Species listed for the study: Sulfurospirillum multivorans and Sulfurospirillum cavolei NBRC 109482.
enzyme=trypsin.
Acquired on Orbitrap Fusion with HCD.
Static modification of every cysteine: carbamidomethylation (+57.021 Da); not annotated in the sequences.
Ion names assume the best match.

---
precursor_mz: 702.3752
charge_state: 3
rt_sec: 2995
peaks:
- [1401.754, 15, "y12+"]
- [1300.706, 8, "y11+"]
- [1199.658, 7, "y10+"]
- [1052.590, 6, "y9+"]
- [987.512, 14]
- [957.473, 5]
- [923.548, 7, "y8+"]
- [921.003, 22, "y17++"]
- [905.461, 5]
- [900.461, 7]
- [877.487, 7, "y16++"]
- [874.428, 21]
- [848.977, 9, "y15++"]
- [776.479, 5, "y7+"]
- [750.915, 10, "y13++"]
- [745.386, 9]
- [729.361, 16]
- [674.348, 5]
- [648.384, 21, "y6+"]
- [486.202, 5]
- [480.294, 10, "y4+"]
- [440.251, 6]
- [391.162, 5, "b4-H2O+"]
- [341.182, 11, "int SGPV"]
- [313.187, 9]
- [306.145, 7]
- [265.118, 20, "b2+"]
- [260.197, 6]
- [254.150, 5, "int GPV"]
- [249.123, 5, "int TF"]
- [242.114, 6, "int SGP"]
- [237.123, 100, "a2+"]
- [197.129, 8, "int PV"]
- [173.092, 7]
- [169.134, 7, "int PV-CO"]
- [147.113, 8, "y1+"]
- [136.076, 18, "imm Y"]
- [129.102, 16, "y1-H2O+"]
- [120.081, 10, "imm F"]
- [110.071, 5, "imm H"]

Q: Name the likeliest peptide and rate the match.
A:
- TYSGPVVTTFEFKPAPHVK (99%)

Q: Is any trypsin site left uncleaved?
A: It has none.

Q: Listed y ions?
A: y1, y4, y6, y7, y8, y9, y10, y11, y12, y13, y15, y16 and y17.

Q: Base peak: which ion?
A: m/z 237.123 is a2+: the first 2 residues (TY), charge 1+, minus CO.

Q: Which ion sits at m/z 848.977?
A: Peak m/z 848.977 -> y15++: the last 15 residues (PVVTTFEFKPAPHVK), charge 2+.